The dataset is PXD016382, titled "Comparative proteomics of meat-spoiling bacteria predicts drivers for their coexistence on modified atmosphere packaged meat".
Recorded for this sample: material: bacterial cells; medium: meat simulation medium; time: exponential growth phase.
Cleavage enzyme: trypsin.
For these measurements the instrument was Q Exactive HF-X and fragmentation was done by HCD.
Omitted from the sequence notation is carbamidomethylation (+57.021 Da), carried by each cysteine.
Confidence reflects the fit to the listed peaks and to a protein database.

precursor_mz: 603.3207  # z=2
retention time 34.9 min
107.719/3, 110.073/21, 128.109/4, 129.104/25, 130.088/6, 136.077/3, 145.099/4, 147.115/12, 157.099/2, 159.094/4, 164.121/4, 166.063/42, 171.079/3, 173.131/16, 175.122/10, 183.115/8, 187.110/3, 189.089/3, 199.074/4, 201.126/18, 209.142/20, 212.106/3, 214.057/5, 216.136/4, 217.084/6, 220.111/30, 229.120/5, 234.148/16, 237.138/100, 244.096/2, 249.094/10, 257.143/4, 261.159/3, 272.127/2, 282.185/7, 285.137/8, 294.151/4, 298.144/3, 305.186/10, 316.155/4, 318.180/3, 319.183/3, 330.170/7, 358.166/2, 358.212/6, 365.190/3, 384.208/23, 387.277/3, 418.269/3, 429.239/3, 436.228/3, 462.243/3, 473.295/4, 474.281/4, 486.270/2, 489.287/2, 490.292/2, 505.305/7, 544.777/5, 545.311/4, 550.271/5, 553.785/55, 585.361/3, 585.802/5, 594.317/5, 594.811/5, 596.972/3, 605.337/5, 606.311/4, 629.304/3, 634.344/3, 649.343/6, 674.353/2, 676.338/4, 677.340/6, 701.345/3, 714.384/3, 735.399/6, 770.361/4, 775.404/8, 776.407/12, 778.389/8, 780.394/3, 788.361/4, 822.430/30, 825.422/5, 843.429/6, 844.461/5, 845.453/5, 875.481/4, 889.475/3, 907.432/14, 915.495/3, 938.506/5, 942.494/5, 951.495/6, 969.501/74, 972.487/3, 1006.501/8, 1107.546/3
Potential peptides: {"VHFSTESLASK": "very strong, 99%"}
Modified residues: none | Precursor error: +15.0 ppm | Cleavages seen: 10 of 10 | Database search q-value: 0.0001 | Protein match: Transcriptional regulatory protein (CKN69_07245, A0A2R8A3S7) | Species: Carnobacterium divergens | Observed mass: 1204.627 Da
Marked peaks:
110.073  immonium H
129.104  y1-H2O
130.088  y1-NH3
147.115  y1
171.079  ST-H2O internal
189.089  ST internal
199.074  ES-H2O internal
209.142  a2
216.136  y2-H2O
217.084  ES internal
234.148  y2
237.138  b2
257.143  HF-CO internal
285.137  HF internal
305.186  y3
330.170  ESL internal
384.208  b3
418.269  y4
505.305  y5
544.777  y10-H2O 2+
553.785  y10 2+
594.317  p-H2O 2+
594.811  p-NH3 2+
634.344  y6
735.399  y7
770.361  b7-H2O
788.361  b7
822.430  y8
951.495  y9-H2O
969.501  y9
972.487  b9
Further peaks fit a co-eluting peptide: VTVEEVNAAM[Oxidation]K, charge 2, m/z 603.81; its peaks: b2 201.126, y2 294.151, y3 365.190, b4 429.239, y4 436.228, y5 550.271, y6 649.343, y7 778.389, y8 907.432, y9 1006.501, y10 1107.546